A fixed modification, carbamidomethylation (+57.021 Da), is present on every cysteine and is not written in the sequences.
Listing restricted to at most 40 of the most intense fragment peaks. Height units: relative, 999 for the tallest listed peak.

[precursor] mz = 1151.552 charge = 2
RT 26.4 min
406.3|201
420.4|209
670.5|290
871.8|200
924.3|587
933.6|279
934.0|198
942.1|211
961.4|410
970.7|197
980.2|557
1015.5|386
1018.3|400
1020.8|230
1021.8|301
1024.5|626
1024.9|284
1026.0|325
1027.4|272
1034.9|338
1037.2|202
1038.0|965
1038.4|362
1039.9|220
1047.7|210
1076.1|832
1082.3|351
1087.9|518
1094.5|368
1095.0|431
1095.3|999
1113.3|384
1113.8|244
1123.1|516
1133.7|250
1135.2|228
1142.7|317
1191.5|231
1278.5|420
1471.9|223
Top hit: FTSSNPKSEQTAPEQHIGESK - good, 90%
Calculated mass: 2301.0873 Da | Share of listed intensity explained: 29% | Bond coverage: 7 of 20 | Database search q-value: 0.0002 | Precursor neutral mass: 2301.089 Da | Order taken from the database: F1-T2, S3-T11, P13-Q15, H16-I17, S20-K21
Assigned peaks: y4 at 420.4 | y6 at 670.5 | b17++ at 942.1 | b9-NH3 at 961.4 | b18++ at 970.7 | y9 at 1024.5 | y19++ at 1027.4 | b19++ at 1034.9 | y10 at 1095.3 | precursor-H2O++ at 1142.7 | b12 at 1278.5

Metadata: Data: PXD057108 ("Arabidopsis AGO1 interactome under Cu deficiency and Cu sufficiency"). Biological source: Arabidopsis thaliana. The sample: strain: Col-0; material: seedlings; time: 12 days growth; extract: Strep-Tactin affinity purification of TST-AGO1 complexes. Protease: trypsin. Acquisition details: instrument Orbitrap Fusion, fragmentation CID. Low-resolution MS/MS; allow 0.5 m/z on fragment masses.